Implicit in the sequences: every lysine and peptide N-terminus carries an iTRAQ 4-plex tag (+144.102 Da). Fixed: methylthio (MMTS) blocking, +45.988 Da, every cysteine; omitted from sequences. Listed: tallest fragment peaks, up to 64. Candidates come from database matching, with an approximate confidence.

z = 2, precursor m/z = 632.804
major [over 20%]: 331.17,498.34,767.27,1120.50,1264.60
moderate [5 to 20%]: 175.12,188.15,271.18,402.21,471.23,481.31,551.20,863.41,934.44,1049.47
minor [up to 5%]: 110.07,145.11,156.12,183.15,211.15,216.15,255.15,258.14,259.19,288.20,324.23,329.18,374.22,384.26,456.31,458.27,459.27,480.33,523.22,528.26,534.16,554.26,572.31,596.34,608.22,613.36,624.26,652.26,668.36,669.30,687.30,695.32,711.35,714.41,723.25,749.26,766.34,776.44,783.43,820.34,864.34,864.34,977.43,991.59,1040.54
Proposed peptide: ADACTDPILR [0.99]
Modifications: only the fixed ones; Calculated monoisotopic mass: 1263.6073 Da; Bond coverage: 9 of 9; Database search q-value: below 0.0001; Protein match: Ferritin (DN052_14145, A0A2W1KE94); Location: 41-50; Observed mass: 1263.593 Da; Stretches of unproven order: none
Explained peaks:
- 175.12: y1 +R
- 288.20: y2 +L
- 498.34: y4 +PI
- 613.36: y5 +D
- 714.41: y6 +T
- 863.41: y7 +C
- 934.44: y8 +A
- 1049.47: y9 +D
- 216.15: b1 +A
- 331.17: b2 +D
- 402.21: b3 +A
- 551.20: b4 +C
- 652.26: b5 +T
- 767.27: b6 +D
- 864.34: b7 +P
- 977.43: b8 +I
- 271.18: y2-NH3
- 384.26: y3-NH3
- 480.33: y4-H2O
- 481.31: y4-NH3
- 596.34: y5-NH3
- 188.15: a1
- 374.22: a3
- 624.26: a5
- 324.23: int. PIL

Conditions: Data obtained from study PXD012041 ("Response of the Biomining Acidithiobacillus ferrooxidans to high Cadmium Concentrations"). Sample species: Acidithiobacillus ferrooxidans ATCC 53993. Conditions of this sample: strain: ATCC 53993; material: cells; itraq mix: control (114), adapted to 100 mM CdSO4 (115), 60 min shock in 75 mM CdSO4 (116). Proteolytic enzyme: trypsin. Instrument: TripleTOF 5600.